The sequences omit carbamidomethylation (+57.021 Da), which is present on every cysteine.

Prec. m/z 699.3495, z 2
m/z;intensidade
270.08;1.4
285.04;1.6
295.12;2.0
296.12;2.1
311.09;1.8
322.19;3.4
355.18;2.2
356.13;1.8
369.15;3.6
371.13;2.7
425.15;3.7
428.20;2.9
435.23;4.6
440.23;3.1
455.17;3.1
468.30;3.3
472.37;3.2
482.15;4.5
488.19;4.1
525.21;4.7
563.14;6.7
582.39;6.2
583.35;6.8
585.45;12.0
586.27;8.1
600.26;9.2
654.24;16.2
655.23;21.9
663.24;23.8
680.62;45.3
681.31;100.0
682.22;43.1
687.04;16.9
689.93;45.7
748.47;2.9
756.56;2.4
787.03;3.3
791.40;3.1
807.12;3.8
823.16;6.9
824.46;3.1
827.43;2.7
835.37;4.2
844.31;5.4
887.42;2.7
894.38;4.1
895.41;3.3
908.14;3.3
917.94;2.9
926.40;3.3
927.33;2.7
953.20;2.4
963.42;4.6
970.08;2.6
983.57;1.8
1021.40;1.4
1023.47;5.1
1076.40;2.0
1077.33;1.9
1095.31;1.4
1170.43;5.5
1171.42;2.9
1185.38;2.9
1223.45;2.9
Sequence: NIM[Oxidation]EAM[Oxidation]LQLFR (near certain, 99%)
Mods: oxidation on M3 and oxidation on M6
Formula: C60H100N16O18S2
Theoretical neutral mass: 1396.6843 Da
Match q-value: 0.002
Protein match: Golgi-specific brefeldin A-resistance guanine nucleotide exchange factor 1 (GBF1, Q92538)
Location: 1030-1040
Measured neutral mass: 1396.684 Da
Order taken from the database: N1-I2, A5-L7
Labelled peaks:
- 322.19: y2
- 435.23: y3
- 563.14: y4
- 894.38: y7
- 1023.47: y8
- 1170.43: y9
- 585.45: y9^2
- 835.37: b7
- 963.42: b8
- 1076.40: b9
- 1223.45: b10
- 689.93: precursor-18^2
- 1171.42: y9 13C

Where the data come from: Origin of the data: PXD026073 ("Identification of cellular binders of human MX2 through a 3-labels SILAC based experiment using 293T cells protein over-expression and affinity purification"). Material from Homo sapiens was analysed. Experimental condition: strain: 293T; material: cell lysate; extract: streptavidin affinity purification. Protein cleavage by trypsin. Mass spectrometer used: LTQ Orbitrap Velos. Expect fragment mass errors of up to 0.5 m/z.